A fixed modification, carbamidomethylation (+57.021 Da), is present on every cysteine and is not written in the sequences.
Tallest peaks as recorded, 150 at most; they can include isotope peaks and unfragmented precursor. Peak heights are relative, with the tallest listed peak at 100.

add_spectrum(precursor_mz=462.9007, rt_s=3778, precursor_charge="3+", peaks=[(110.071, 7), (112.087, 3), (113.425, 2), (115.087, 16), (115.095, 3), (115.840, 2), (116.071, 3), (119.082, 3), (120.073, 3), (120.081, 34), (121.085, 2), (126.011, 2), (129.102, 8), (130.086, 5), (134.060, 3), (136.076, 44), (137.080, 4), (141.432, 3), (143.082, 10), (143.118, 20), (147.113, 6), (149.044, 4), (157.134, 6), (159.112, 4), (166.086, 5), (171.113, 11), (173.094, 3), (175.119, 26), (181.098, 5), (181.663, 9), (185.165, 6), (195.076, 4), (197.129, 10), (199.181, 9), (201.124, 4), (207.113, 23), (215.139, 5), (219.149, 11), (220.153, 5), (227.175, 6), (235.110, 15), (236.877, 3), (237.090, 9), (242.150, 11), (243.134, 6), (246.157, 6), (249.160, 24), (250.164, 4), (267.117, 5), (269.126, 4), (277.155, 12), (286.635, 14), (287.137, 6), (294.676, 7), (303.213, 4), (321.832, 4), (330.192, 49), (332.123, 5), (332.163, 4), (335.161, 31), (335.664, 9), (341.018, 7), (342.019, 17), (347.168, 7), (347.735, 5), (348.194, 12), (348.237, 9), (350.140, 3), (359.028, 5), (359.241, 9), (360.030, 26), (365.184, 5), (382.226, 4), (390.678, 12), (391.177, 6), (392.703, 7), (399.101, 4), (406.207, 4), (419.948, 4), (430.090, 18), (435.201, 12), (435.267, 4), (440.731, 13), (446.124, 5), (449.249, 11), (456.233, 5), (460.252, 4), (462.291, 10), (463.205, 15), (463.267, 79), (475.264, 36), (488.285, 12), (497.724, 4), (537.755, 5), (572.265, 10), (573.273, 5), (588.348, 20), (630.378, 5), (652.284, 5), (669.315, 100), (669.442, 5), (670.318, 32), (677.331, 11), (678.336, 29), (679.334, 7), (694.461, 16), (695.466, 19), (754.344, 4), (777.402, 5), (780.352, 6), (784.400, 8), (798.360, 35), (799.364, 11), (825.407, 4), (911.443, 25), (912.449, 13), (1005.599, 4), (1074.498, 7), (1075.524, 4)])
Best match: AAVAYLEPHMER
Match confidence: 0.99
Also possible: none found
Mods: none; Formula: C61H95N17O18S; Matched intensity: 36%; From protein: Methionine synthase (metH, O33259); Position in protein: 711-722; Organism: Mycobacterium tuberculosis; Residues whose order the peaks leave open: M10-E11
Peak assignments: 669.32 (y5), 136.08 (imm Y), 798.36 (y6), 670.32 (y5 M+1), 335.16 (y5++), 175.12 (y1), 911.44 (y7), 115.09 (a2), 286.64 (y4++), 912.45 (y7 M+1), 390.68 (y6-H2O++), 348.19 (internal AYL), 435.20 (y3), 799.36 (y6 M+1), 242.15 (b3), 143.08 (b2), 572.27 (y4), 335.66 (y5++ M+1), 1074.50 (y8), 110.07 (imm H), 287.14 (y4++ M+1), 780.35 (y6-H2O), 391.18 (y6-H2O++ M+1), 537.76 (y8++), 573.27 (y4 M+1), 652.28 (y5-NH3), 137.08 (imm Y M+1), 112.09 (imm R-NH3)

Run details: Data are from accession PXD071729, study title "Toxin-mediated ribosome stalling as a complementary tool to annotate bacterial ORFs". Derived from Mycobacterium tuberculosis H37Rv. The proteins had been digested by trypsin. The mass spectrometer was Orbitrap Eclipse.